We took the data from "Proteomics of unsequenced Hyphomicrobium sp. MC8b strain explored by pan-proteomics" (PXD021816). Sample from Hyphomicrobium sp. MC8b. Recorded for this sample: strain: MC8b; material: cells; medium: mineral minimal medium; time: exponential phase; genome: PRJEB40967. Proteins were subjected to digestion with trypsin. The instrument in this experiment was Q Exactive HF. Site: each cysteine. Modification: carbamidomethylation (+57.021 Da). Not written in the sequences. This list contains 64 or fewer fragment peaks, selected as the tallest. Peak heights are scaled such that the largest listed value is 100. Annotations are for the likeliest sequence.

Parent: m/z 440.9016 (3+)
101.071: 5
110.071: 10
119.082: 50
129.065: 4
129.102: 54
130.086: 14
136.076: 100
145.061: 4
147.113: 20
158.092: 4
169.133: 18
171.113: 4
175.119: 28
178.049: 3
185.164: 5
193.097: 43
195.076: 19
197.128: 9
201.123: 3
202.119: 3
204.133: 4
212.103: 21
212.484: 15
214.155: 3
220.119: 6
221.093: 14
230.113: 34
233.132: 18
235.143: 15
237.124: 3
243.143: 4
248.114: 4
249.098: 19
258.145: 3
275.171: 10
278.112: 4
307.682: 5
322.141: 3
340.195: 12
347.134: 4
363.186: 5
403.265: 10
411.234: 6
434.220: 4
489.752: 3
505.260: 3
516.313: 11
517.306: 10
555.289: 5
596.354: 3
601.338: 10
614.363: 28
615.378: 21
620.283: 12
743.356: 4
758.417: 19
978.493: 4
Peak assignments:
147.11: y1 +K
204.13: y2 +G
275.17: y3 +A
403.27: y4 +K
517.31: y5 +N
614.36: y6 +P
307.68: y6++
758.42: y8 +GS
978.49: y10 +GY
489.75: y10++
230.11: b2 +TQ
129.10: y1-H2O
130.09: y1-NH3
258.15: y3-NH3
212.10: b2-H2O
202.12: a2
278.11: int(GYG)
340.20: int(PNK)
411.23: int(PNKA)
101.07: imm Q
136.08: imm Y
Top candidate: TQIGYGSPNKAGK (confidence 0.99)
PTMs: none; Calculated monoisotopic mass: 1319.6834 Da; Precursor error: -0.3 ppm; Intensity explained: 49%; Bond coverage: 9 of 12; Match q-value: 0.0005; Precursor neutral mass: 1319.683 Da; Order not fixed by the main ion series: T1-Q2, G4-Y5, G6-S7